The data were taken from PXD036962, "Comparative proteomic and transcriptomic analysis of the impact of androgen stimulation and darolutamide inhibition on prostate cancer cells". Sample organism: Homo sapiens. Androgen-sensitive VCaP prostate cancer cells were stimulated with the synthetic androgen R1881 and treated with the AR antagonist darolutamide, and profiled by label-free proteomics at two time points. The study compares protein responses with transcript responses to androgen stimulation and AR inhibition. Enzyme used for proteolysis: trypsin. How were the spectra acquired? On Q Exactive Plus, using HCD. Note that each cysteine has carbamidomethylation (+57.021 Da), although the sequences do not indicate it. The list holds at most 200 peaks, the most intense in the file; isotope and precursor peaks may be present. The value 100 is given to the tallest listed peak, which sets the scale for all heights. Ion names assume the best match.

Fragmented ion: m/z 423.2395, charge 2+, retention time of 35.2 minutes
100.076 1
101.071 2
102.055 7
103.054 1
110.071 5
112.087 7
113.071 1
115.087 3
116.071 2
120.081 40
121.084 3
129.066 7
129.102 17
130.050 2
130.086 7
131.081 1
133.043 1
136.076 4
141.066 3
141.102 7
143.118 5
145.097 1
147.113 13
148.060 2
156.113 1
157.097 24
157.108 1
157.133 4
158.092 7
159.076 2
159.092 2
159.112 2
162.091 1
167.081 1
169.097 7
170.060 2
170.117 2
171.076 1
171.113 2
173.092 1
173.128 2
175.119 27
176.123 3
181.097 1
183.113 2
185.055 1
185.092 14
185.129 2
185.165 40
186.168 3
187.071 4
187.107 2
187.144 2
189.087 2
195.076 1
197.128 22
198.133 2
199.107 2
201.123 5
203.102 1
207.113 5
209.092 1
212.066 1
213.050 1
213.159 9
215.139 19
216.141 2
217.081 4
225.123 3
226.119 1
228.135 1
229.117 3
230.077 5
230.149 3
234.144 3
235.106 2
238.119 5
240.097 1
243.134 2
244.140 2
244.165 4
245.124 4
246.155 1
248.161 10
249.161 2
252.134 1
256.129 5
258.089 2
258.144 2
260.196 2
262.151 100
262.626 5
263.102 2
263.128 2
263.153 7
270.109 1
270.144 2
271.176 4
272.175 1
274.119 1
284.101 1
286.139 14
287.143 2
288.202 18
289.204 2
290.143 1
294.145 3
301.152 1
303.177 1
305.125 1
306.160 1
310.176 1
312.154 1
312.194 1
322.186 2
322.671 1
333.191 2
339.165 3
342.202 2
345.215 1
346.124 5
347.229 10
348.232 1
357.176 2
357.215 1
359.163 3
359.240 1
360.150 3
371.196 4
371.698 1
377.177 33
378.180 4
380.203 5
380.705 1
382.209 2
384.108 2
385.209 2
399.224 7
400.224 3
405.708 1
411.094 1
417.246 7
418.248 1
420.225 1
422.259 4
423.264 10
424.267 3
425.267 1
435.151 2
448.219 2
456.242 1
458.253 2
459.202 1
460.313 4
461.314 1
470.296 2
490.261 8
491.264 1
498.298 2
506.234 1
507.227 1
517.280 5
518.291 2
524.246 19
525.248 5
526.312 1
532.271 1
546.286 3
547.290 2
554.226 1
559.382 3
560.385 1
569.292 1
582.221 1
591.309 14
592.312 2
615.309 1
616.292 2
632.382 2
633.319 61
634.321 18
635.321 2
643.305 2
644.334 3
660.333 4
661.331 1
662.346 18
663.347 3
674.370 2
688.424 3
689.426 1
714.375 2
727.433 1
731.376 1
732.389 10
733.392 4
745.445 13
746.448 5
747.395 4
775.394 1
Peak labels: y1+ +R (175.119); y2+ +L (288.202); y3+ +E (417.246); y4+ +E (546.286); y5+ +S (633.319); y6+ +V (732.389); b2+ +LV (213.159); y1-H2O+ (157.108); y1-NH3+ (158.092); y2-NH3+ (271.176); y5-H2O+ (615.309); y5-NH3+ (616.292); y6-H2O+ (714.375); a2+ (185.165); internal SEE (346.124); imm. E (102.055); imm. R-NH3 (112.087); y1+ isotope (176.123); a2+ isotope (186.168); y2+ isotope (289.204); y3+ isotope (418.248); y4+ isotope (547.290); y5+ isotope (634.321); y5+ 2nd isotope (635.321); y6+ isotope (733.392)
First choice: LVSEELR
Chance of being right: 0.99
Not ruled out: -
Theoretical neutral mass: 844.4654 Da; Mass error: -1.2 ppm; Explained intensity: 24%; Cleavages seen: 6 of 6; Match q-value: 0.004; Protein match: Alpha-protein kinase 3 (ALPK3, Q96L96); Protein's organism: Homo sapiens; Neutral mass: 844.464 Da; Order not shown by the fragments: none